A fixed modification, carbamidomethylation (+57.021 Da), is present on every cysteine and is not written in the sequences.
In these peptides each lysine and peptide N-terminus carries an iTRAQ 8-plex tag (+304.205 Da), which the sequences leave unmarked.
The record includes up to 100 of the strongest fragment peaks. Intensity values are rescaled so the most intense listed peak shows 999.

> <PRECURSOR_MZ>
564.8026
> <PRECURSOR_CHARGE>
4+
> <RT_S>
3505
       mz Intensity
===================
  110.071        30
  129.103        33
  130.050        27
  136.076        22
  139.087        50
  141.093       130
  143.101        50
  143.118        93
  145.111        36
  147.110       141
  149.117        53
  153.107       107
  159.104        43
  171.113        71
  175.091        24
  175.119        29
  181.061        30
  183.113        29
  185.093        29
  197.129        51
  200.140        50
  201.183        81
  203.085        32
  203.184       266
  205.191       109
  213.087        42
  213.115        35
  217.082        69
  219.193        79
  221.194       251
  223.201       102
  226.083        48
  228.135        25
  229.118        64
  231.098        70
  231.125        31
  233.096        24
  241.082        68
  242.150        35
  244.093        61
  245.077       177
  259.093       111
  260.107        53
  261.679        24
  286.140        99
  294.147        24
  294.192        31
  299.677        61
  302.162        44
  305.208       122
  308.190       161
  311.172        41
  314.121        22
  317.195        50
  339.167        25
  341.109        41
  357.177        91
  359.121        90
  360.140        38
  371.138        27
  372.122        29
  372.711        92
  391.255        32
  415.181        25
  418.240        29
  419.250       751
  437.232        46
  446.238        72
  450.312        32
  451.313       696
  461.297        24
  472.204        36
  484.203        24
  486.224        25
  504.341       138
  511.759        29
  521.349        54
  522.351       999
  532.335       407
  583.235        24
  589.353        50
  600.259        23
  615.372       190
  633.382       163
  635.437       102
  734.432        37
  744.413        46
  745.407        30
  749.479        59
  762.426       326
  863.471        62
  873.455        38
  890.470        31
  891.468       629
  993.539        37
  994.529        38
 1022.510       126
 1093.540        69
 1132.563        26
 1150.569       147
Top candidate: NLTEEMAGLDENIAK
P(correct): 99%
PTMs: only the fixed ones
Theoretical neutral mass: 2255.1929 Da
Error: -5.1 ppm
Explained intensity: 65%
Cleavages seen: 13 of 14
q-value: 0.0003
Neutral mass: 2255.181 Da
Identified fragments: 143.118 (int(GL-CO)), 171.113 (int(GL)), 203.085 (int(MA)), 213.087 (int(TE-H2O)), 217.082 (int(DE-CO)), 226.083 (int(EN-H2O)), 229.118 (int(LD)), 231.098 (int(TE)), 241.082 (int(EE-H2O)), 242.150 (int(AGL)), 244.093 (int(EN)), 245.077 (int(DE)), 259.093 (int(EE)), 261.679 (y2^2), 305.208 (cleaved tag), 357.177 (int(ENI)), 360.140 (int(TEE)), 391.255 (a1), 415.181 (int(GLDE)), 419.250 (b1), 451.313 (y1), 504.341 (a2), 522.351 (y2), 532.335 (b2), 615.372 (b3-H2O), 633.382 (b3), 635.437 (y3), 734.432 (a4), 744.413 (b4-H2O), 745.407 (b4-NH3), 749.479 (y4), 762.426 (b4), 863.471 (a5), 873.455 (b5-H2O), 891.468 (b5), 993.539 (y6), 1022.510 (b6), 1093.540 (b7), 1132.563 (b8-H2O), 1150.569 (b8)

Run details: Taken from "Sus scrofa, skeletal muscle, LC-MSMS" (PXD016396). The sample is from Sus scrofa domesticus. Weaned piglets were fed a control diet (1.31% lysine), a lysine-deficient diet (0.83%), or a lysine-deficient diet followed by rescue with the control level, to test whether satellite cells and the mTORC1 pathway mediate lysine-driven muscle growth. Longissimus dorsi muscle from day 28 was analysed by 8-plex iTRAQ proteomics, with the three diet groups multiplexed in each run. Sample conditions: run type: fraction series; strain: Duroc x Landrace x Large White crossbred; material: longissimus dorsi skeletal muscle; multiplexed diets: control (1.31% lysine), lysine deficiency (0.83% lysine), lysine rescue, pooled reference; fraction: 8. Protease for the digest: trypsin. Spectra were acquired by HCD fragmentation; the instrument was Orbitrap Fusion.